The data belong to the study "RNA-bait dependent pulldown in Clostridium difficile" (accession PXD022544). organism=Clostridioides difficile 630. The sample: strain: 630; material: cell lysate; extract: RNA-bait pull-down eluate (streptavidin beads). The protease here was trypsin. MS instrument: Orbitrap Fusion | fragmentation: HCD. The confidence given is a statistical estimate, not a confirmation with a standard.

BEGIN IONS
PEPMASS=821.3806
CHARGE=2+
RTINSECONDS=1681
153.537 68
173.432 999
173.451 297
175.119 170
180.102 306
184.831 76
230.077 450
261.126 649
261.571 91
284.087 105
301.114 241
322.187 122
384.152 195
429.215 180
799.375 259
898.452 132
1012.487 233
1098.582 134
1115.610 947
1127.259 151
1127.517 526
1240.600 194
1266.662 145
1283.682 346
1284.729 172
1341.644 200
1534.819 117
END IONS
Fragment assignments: 175.119 y1; 322.187 y2; 799.375 y6; 1012.487 y8; 1127.517 y9; 1240.600 y10; 1341.644 y11; 230.077 b2; 301.114 b3; 284.087 b3-NH3; 384.152 b4-H2O
Matches: {"NDATIDNVNAYEFR": "99%"}
Elemental formula: C70H104N20O26
Error: +2.2 ppm
Share of listed intensity explained: 36%
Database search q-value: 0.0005
From protein: Amidophosphoribosyltransferase (purF, Q18CV9)
Location: 248-261
Organism: Clostridioides difficile